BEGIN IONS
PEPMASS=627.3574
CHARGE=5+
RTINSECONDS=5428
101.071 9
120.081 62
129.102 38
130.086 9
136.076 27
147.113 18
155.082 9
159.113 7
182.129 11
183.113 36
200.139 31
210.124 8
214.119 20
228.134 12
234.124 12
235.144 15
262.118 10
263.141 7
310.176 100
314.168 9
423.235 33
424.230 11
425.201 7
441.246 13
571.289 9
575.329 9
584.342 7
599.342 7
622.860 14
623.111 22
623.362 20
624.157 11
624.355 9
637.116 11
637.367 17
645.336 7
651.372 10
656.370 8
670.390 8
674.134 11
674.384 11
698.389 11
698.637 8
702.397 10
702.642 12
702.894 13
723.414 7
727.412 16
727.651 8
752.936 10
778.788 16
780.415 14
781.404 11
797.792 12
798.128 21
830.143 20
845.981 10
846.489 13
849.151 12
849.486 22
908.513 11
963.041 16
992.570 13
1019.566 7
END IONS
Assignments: y1 +K at 147.113, y2 +Y at 310.176, y3 +D at 425.201, y5 +LL at 651.372, y6 +E at 780.415, y7 +K at 908.513, y9++ +IQ at 575.329, y12++ +LLE at 752.936, y14++ +SV at 845.981, y16++ +PH at 963.041, y20+++ at 778.788, y21+++ +G at 797.792, y22+++ +P at 830.143, y23+++ +G at 849.151, b2 +QV at 228.134, b4 +VN at 441.246, b6 +FG at 645.336, y1-H2O at 129.102, y1-NH3 at 130.086, b2-H2O at 210.124, b4-H2O at 423.235, b5-NH3 at 571.289, b8-H2O at 781.404, a1 at 101.071, a2 at 200.139, internal GP at 155.082, internal VN at 214.119, internal NF-CO at 234.124, internal NF at 262.118, Imm-F at 120.081, Imm-Y at 136.076, y21+++ isotope at 798.128, y14++ isotope at 846.489, y23+++ isotope at 849.486
Top candidate: QVVNFGPGPAKLPHSVLLEIQKELLDYK
Estimated confidence: near certain
Modified residues: none | Formula: C146H234N36O40 | Calculated mass: 3131.7383 Da | Cleavages seen: 16 of 27 | Protein: Phosphoserine aminotransferase (PSAT1, Q9Y617) | Protein positions: 6-33 | Species: Homo sapiens

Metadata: The analysed material came from Homo sapiens. Sample details: extract: whole proteome; method: triplex SILAC (light/medium/heavy), basic reversed-phase fractionation, Q Exactive; silac mix: light DMSO, medium lenalidomide 1 uM, heavy lenalidomide 10 uM; fraction: 09. The digestion used trypsin. The method of fragmentation was HCD.